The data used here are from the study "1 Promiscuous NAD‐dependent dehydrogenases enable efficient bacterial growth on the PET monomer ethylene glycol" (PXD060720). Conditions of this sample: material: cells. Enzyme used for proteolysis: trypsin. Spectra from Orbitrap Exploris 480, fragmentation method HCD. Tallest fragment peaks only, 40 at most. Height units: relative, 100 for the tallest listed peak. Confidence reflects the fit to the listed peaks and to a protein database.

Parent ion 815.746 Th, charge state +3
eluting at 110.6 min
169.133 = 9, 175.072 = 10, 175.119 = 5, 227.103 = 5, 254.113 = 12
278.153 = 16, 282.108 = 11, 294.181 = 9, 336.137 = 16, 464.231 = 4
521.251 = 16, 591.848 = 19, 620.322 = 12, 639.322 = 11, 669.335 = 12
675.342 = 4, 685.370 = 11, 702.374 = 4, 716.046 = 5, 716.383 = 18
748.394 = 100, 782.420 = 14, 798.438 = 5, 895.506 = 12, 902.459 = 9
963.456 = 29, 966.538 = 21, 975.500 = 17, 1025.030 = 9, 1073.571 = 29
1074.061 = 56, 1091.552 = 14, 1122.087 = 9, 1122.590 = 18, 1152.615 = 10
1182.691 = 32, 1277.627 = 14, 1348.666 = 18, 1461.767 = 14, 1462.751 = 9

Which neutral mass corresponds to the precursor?
2444.216 Da; that is (m/z − 1.00728) times 3.

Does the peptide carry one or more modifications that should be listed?
No, none.

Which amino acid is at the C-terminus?
Lysine [K].

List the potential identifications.
DSPPVFNNILAWKDEVVGWMK
Confidence: high

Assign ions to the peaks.
ion	m/z
y19+++	748.394
y18++	1073.571
y8	963.456
y19++ iso1	1122.590
y11	1348.666
y16++	975.500
y2	278.153
y4	521.251
y10	1277.627
y12	1461.767
y9	1091.552
y5	620.322
int PPVFNN	669.335
b3-H2O	282.108
y10++	639.322
int PVFNNI	685.370
a2	175.072
int PPV	294.181
y17++	1025.030
y19++	1122.087
y18+++	716.046
y3	464.231